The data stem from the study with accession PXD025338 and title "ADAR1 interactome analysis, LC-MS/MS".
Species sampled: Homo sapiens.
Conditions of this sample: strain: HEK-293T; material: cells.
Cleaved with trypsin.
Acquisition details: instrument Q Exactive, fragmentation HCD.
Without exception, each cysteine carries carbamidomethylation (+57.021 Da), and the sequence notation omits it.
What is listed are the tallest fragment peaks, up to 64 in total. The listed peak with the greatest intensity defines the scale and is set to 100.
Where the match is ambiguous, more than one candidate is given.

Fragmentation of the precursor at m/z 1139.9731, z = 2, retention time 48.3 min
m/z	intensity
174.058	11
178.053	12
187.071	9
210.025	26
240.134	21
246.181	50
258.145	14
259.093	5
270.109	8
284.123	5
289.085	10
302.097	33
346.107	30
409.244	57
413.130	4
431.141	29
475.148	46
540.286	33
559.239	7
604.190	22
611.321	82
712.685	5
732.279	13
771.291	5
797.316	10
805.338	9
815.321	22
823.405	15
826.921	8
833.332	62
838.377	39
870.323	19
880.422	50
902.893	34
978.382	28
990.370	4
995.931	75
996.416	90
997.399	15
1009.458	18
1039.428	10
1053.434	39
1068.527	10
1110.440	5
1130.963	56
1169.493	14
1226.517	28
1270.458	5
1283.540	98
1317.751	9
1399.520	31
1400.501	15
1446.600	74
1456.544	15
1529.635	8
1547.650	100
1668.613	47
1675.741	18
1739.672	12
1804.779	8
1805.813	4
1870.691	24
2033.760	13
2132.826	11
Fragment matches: b1 at 174.058; internal GE at 187.071; internal EK-18 at 240.134; y2 at 246.181; internal EK at 258.145; internal EE at 259.093; internal GPD at 270.109; internal EGP at 284.123; b2 at 289.085; internal DGE at 302.097; b3 at 346.107; y3 at 409.244; internal DGEE at 431.141; b4 at 475.148; y4 at 540.286; b5 at 604.190; y5 at 611.321; b6 at 732.279; a7 at 805.338; b7-18 at 815.321; y7 at 823.405; b7 at 833.332; y15(2+) at 838.377; b16(2+) at 870.323; y8 at 880.422; y16(2+) at 902.893; b8-18 at 978.382; y18(2+) at 995.931; y9 at 1009.458; b10 at 1110.440; p-18(2+) at 1130.963; y10 at 1169.493; y11 at 1226.517; b11 at 1270.458; y12 at 1283.540; b12 at 1399.520; y13 at 1446.600; b13 at 1456.544; y14-18 at 1529.635; y14 at 1547.650; b15 at 1668.613; y15 at 1675.741; y16 at 1804.779; b17 at 1870.691; b18 at 2033.760; b19 at 2132.826
Interpretation: (+42.01)-MDGEEKTYGGCEGPDAMYVK (0.99)
PTMs: acetylation on the N-terminus | Share of listed intensity explained: 83% | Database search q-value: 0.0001 | Protein: Elongin-C (ELOC, Q15369)